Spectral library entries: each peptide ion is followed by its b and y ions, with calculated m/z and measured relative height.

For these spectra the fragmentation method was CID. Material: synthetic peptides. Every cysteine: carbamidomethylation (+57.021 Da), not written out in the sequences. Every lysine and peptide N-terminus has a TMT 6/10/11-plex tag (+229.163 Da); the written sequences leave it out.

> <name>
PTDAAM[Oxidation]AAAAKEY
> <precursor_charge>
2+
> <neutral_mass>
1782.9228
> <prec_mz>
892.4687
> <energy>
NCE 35
peak_mz | abundance | ion
----- | ----- | -----
428.271 | 50 | b2
441.250 | 10 | y6++
543.298 | 999 | b3
550.286 | 30 | y8++
585.805 | 10 | y9++
614.335 | 120 | b4
621.323 | 30 | y10++
668.382 | 140 | y3
678.837 | 80 | y11++
685.372 | 190 | b5
729.361 | 20 | y12++
737.410 | 270 | b11++
739.419 | 190 | y4
801.932 | 569 | b12++
810.456 | 300 | y5
832.407 | 100 | b6
881.493 | 120 | y6
903.444 | 50 | b7
952.530 | 160 | y7
974.481 | 90 | b8
1045.519 | 100 | b9
1099.566 | 60 | y8
1116.556 | 50 | b10
1170.603 | 80 | y9
1241.640 | 360 | y10
1356.667 | 30 | y11

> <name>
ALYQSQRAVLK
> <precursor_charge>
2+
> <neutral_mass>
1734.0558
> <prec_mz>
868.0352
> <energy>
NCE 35
peak_mz | abundance | ion
----- | ----- | -----
301.207 | 447 | b1
376.276 | 999 | y1
414.291 | 552 | b2
472.316 | 53 | y6++
489.360 | 631 | y2
515.832 | 26 | y7++
538.806 | 158 | b7++
574.325 | 210 | b8++
577.355 | 394 | b3
579.861 | 105 | y8++
588.428 | 210 | y3
623.859 | 368 | b9++
659.465 | 500 | y4
661.393 | 210 | y9++
680.401 | 421 | b10++
705.413 | 394 | b4
717.935 | 263 | y10++
792.445 | 237 | b5
815.566 | 210 | y5
920.504 | 105 | b6
943.625 | 131 | y6
1030.657 | 237 | y7
1076.605 | 184 | b7
1147.642 | 53 | b8
1158.716 | 210 | y8
1246.711 | 210 | b9
1321.779 | 184 | y9
1359.795 | 263 | b10
1434.863 | 79 | y10

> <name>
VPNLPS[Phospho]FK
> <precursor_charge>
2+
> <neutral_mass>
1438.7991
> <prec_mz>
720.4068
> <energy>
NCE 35
peak_mz | abundance | ion
----- | ----- | -----
329.239 | 999 | b1
376.276 | 547 | y1
394.201 | 12 | y4++
426.291 | 36 | b2
507.765 | 345 | y6++
523.344 | 892 | y2
540.334 | 131 | b3
556.291 | 83 | y7++
653.418 | 892 | b4
690.343 | 500 | y3
750.471 | 83 | b5
787.395 | 250 | y4
900.479 | 95 | y5
917.469 | 190 | b6
1014.522 | 738 | y6
1064.538 | 119 | b7
1111.575 | 511 | y7